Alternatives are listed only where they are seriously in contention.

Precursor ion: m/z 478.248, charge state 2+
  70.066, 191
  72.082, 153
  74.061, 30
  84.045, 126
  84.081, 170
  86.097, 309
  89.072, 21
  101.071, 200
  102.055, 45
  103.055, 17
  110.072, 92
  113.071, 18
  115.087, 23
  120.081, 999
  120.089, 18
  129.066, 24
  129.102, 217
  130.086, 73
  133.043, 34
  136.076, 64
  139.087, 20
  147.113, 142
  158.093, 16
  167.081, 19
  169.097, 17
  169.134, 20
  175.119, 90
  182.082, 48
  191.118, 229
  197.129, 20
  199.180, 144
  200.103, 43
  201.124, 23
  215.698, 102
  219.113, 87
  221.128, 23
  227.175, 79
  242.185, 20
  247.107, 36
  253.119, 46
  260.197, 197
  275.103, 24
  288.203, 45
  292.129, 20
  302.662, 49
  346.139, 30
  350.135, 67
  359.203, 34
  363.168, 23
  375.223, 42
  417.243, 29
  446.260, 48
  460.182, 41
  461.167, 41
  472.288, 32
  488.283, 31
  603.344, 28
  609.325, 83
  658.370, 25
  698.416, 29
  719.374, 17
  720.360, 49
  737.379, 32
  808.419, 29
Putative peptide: FAQYADLK (prob. 0.99)
Modified residues: none
Formula: C45H66N10O13
Theoretical neutral mass: 954.4811 Da
Share of listed intensity explained: 65%
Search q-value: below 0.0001
Protein: Glycine--tRNA ligase (EmuJ_000976400, A0A068YIR2)
Position in protein: 362-369
Taxon: Echinococcus multilocularis
Order not shown by the fragments: none
Ions assigned:
  70.066, 191 <unknown>
  72.082, 153 <unknown>
  74.061, 30 <unknown>
  84.045, 126 <imm. Q-NH3>
  84.081, 170 <imm. K-NH3>
  86.097, 309 <imm. L/I>
  89.072, 21 <unknown>
  101.071, 200 <imm. Q>
  102.055, 45 <unknown>
  103.055, 17 <unknown>
  110.072, 92 <unknown>
  113.071, 18 <unknown>
  115.087, 23 <unknown>
  120.081, 999 <imm. F>
  120.089, 18 <unknown>
  129.066, 24 <unknown>
  129.102, 217 <y1-H2O>
  130.086, 73 <y1-NH3>
  133.043, 34 <unknown>
  136.076, 64 <imm. Y>
  139.087, 20 <unknown>
  147.113, 142 <y1>
  158.093, 16 <unknown>
  167.081, 19 <unknown>
  169.097, 17 <unknown>
  169.134, 20 <unknown>
  175.119, 90 <unknown>
  182.082, 48 <unknown>
  191.118, 229 <a2>
  197.129, 20 <unknown>
  199.180, 144 <unknown>
  200.103, 43 <internal AQ>
  201.124, 23 <unknown>
  215.698, 102 <unknown>
  219.113, 87 <b2>
  221.128, 23 <unknown>
  227.175, 79 <unknown>
  242.185, 20 <y2-H2O>
  247.107, 36 <unknown>
  253.119, 46 <unknown>
  260.197, 197 <y2>
  275.103, 24 <unknown>
  288.203, 45 <unknown>
  292.129, 20 <internal QY>
  302.662, 49 <unknown>
  346.139, 30 <unknown>
  350.135, 67 <internal YAD>
  359.203, 34 <unknown>
  363.168, 23 <internal AQY>
  375.223, 42 <y3>
  417.243, 29 <unknown>
  446.260, 48 <y4>
  460.182, 41 <unknown>
  461.167, 41 <unknown>
  472.288, 32 <unknown>
  488.283, 31 <unknown>
  603.344, 28 <unknown>
  609.325, 83 <y5>
  658.370, 25 <unknown>
  698.416, 29 <unknown>
  719.374, 17 <y6-H2O>
  720.360, 49 <y6-NH3>
  737.379, 32 <y6>
  808.419, 29 <y7>

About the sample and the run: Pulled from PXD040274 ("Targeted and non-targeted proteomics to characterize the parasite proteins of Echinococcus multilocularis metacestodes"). The material is from Echinococcus multilocularis. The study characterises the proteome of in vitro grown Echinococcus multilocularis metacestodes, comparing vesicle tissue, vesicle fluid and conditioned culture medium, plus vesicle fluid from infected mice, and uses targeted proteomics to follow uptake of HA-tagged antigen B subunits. Recorded for this sample: material: metacestode vesicle tissue; method: nanoLC C18, Q Exactive, data-dependent label-free. The protease here was trypsin. For these spectra the fragmentation method was HCD.